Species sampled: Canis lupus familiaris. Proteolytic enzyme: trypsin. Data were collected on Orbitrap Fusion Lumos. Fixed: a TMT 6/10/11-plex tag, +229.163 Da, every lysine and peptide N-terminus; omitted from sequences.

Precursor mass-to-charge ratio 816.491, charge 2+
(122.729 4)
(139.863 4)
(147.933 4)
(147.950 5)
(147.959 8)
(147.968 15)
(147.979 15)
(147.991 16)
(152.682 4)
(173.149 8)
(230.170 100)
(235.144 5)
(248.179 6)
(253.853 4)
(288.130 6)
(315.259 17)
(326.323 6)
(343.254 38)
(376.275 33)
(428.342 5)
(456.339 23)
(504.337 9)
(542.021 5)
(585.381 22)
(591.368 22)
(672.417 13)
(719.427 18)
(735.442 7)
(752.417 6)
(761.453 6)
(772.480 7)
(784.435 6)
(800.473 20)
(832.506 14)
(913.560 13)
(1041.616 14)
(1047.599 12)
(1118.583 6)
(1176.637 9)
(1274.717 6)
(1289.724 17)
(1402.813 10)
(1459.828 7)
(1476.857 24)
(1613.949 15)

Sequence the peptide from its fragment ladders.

The precursor m/z of 816.491 at charge 2+ translates to a neutral mass of 1630.967 Da.

Starting from water plus a proton (19.018), the y series reads from the C-terminus:
y1 376.275: +357.257 = K(+229.16)
y2 504.337: +128.062 = Q
y3 591.368: +87.031 = S
y4 719.427: +128.059 = Q
y5 832.506: +113.079 = L/I
y7 1047.599: +215.093 = maybe N + T, or Q + S; order not shown
y8 1176.637: +129.038 = E
y9 1289.724: +113.087 = L/I
From the last y ion to the whole peptide (MH+): 342.25 = L/I with the terminal +229.16

b-ion ladder, read starting at the N-terminus, from a single proton (1.007):
b1 343.254: +342.247 = L/I with the terminal +229.16
b2 456.339: +113.085 = L/I
b3 585.381: +129.042 = E
b4 672.417: +87.036 = S
b5 800.473: +128.056 = Q
b6 913.560: +113.087 = L/I
b7 1041.616: +128.056 = Q
What remains between the final b ion and the whole peptide (MH+, less water)? 572.35 = unidentified residues

The peptide comes out as LLESQLQSQK, calculated mass 1630.966 Da. The mass differences alone cannot distinguish L from I.

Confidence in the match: confident
What each peak is:
mz,ion
230.17,intact tag
315.26,a1
343.25,b1
376.28,y1
428.34,a2
456.34,b2
504.34,y2
585.38,b3
591.37,y3
672.42,b4
719.43,y4
772.48,a5
800.47,b5
832.51,y5
913.56,b6
1041.62,b7
1047.60,y7
1176.64,y8
1289.72,y9